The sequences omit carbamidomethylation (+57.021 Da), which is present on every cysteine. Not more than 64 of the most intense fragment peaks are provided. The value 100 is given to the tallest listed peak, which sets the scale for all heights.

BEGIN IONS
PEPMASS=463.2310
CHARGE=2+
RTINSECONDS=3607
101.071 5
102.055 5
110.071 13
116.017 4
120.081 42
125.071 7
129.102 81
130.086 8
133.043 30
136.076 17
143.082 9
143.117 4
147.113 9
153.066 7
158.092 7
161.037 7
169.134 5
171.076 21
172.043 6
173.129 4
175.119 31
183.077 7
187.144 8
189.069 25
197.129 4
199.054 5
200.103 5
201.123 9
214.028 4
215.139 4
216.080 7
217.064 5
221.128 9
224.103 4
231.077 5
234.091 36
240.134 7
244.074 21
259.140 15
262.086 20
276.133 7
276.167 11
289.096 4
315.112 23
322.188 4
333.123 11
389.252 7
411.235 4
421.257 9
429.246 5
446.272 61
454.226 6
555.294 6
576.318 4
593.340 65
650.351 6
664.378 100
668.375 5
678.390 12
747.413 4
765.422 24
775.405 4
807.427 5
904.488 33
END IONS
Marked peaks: 120.081: imm. F; 133.043: a1; 158.092: y1-NH3; 175.119: y1; 187.144: int. IT-CO; 197.129: int. IT-H2O; 215.139: int. IT; 234.091: a2; 244.074: b2-H2O; 259.140: y2-NH3; 262.086: b2; 276.133: int. AFG; 276.167: y2; 315.112: b3-H2O; 333.123: b3; 389.252: y3; 429.246: y4-NH3; 446.272: y4; 454.226: p-H2O 2+; 576.318: y5-NH3; 593.340: y5; 664.378: y6; 747.413: y7-H2O; 765.422: y7
Interpretation: CTAFGITR (prob. 99%)
PTMs: only the fixed ones
Molecular formula: C39H64N12O12S
Mass error: -1.4 ppm
Share of listed intensity explained: 58%
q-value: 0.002
Observed mass: 924.447 Da
Termini: one end was not made by the enzyme

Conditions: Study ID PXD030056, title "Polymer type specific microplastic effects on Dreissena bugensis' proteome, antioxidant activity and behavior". The biological material was derived from Dreissena rostriformis bugensis. Experimental condition: material: digestive gland. For digestion, trypsin was used. Spectra were acquired on Q Exactive HF-X.